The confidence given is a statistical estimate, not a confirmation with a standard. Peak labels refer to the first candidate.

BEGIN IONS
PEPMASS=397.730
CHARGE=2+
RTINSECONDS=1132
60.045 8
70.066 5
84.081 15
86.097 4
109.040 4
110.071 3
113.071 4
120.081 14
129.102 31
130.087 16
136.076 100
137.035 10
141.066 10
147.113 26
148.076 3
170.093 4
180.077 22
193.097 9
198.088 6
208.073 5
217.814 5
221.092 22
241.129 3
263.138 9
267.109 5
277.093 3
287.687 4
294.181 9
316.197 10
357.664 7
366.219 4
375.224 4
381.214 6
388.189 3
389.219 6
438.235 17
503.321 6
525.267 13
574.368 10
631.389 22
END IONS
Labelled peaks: y1 (147.11), y5 (574.37), y5++ (287.69), y6 (631.39), y6++ (316.20), b2 (221.09), y1-H2O (129.10), y1-NH3 (130.09), a2 (193.10), precursor-NH3++ (389.22), imm S (60.05), imm K-NH3 (84.08), imm L/I (86.10), imm Y (136.08)
Peptide: YGASLRK
Certainty: almost certain, 98%
Modifications: none
Molecular formula: C35H59N11O10
Calculated monoisotopic mass: 793.4446 Da
Matched intensity: 60%
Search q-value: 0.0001
Protein: Large ribosomal subunit protein eL43 (Rpl37a, P61514)
Residues: 18-24
Protein's organism: Mus musculus
Measured neutral mass: 793.445 Da
Stretches of unproven order: A3-R6

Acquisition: Biological source: Mus musculus. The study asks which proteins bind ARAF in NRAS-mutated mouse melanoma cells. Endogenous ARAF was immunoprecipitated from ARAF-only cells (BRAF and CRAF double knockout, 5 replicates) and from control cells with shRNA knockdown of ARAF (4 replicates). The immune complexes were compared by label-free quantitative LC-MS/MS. Recorded for this sample: strain: NRAS-mutated mouse melanoma cells; material: cultured melanoma cells; medium: HAM F-12 with 10% fetal bovine serum; extract: anti-ARAF immunoprecipitation, on-bead tryptic digest. Proteins were digested with trypsin. Setup: Q Exactive HF-X, HCD.